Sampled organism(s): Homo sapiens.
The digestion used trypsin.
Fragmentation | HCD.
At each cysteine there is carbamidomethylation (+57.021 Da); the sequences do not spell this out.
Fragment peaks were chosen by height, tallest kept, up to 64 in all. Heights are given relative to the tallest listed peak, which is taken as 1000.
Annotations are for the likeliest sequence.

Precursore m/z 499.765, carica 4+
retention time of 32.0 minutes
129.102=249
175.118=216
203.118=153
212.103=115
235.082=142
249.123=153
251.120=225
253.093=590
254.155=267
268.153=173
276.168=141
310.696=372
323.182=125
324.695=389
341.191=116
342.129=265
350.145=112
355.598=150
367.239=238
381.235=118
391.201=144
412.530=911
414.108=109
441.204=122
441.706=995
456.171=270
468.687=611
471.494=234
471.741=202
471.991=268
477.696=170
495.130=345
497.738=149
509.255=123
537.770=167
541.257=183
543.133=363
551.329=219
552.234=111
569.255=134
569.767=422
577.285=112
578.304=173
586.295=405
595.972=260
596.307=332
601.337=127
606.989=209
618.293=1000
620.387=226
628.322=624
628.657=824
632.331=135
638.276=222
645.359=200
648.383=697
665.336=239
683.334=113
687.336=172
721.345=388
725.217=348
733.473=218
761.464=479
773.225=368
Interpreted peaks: 175.118: y1, 578.304: y5, 665.336: y6, 497.738: y10++, 541.257: y11++, 569.767: y12++, 618.293: y13++, 412.530: y13+++, 595.972: y18+++, 628.322: y19+++, 471.494: y19++++, 551.329: b5, 276.168: b5++, 648.383: b6, 324.695: b6++, 761.464: b7, 381.235: b7++, 601.337: y6-CH4SO, 509.255: y11-CH4SO++, 537.770: y12-CH4SO++, 586.295: y13-CH4SO++, 620.387: a6, 733.473: a7, 323.182: internal-PSR-H2O, 341.191: internal-PSR, 471.741: y19++++ isotope, 471.991: y19++++ 2nd isotope, 596.307: y18+++ isotope, 628.657: y19+++ isotope
Shortlist: {"LPSRPPLPGSGGSQSGAKM(+15.99)R": 0.99}
Mods: oxidation on M19 | Calculated monoisotopic mass: 1995.0320 Da | Bonds covered: 11 of 19 | From protein: Protein phosphatase methylesterase 1 (PPME1, Q9Y570) | Protein positions: 13-32 | Species: Homo sapiens | Precursor neutral mass: 1995.031 Da